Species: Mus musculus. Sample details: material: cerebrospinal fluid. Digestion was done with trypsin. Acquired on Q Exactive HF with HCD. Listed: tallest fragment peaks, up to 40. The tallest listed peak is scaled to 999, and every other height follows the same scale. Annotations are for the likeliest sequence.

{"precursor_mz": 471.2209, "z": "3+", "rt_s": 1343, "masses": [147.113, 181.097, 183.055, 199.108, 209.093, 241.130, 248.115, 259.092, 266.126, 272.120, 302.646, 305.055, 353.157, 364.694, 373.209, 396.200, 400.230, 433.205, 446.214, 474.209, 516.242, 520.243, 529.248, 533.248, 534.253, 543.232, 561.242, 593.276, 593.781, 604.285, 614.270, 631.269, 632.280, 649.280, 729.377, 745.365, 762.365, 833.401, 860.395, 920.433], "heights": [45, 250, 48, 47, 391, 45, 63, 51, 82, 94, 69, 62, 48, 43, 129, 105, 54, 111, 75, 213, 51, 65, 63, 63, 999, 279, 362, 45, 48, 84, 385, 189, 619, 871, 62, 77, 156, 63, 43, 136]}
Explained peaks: 199.108 a2; 209.093 b2-H2O; 259.092 y2-H2O; 266.126 int GAH; 353.157 int GAHS; 433.205 y3; 474.209 b5-H2O; 516.242 y4-H2O; 520.243 y9-H2O²⁺; 529.248 y9²⁺; 534.253 y4; 561.242 b6-H2O; 593.276 y11²⁺; 593.781 y11²⁺ 13C; 631.269 y5-H2O; 632.280 b7-H2O; 649.280 y5; 745.365 b8-H2O; 762.365 y6; 833.401 y7; 860.395 b9-H2O; 920.433 y8
Match: EPGAHSALDTREE
Confidence: high, 99%
PTMs: none; Matched intensity: 71%; Cleavages seen: 8 of 12; From protein: Secretogranin-1 (Chgb, P16014); Species: Mus musculus; Measured neutral mass: 1410.641 Da; Peptide ends: one end was not made by the enzyme; Order taken from the database: E1-P2, G3-A4, R11-E13